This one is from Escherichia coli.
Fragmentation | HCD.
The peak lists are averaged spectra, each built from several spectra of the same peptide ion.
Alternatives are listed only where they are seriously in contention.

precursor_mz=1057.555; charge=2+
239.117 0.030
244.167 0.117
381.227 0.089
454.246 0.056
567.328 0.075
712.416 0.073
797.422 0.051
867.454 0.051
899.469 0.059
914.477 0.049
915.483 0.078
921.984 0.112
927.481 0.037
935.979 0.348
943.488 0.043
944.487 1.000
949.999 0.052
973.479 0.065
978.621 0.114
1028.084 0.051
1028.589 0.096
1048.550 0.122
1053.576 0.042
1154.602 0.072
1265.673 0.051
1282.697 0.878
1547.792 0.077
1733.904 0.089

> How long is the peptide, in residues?
Length: 18 residues.

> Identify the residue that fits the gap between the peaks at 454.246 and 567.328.
The difference is 113.082, which corresponds to leucine or isoleucine (L/I), residue mass 113.084.

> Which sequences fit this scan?
- SKTHLTEQKFSDFALHPK, probability 99%

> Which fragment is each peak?
y2 = 244.167, y3 = 381.227, y6 = 712.416, y8 = 914.477, y13 = 1547.792, y15 2+ = 899.469, y16 2+ = 949.999, b4 = 454.246, b5 = 567.328, b7 = 797.422, b9 = 1053.576, b15 = 1733.904, b15 2+ = 867.454, b16 2+ = 935.979, b16-NH3 2+ = 927.481, precursor-H2O 2+ = 1048.550

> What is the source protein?
ATP-dependent RNA helicase RhlB (rhlB, P0A8J8), residues 2 to 19.

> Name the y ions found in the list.
y2, y3, y6, y8, y13, y15 and y16.

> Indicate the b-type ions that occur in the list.
b4, b5, b7, b9, b15 and b16.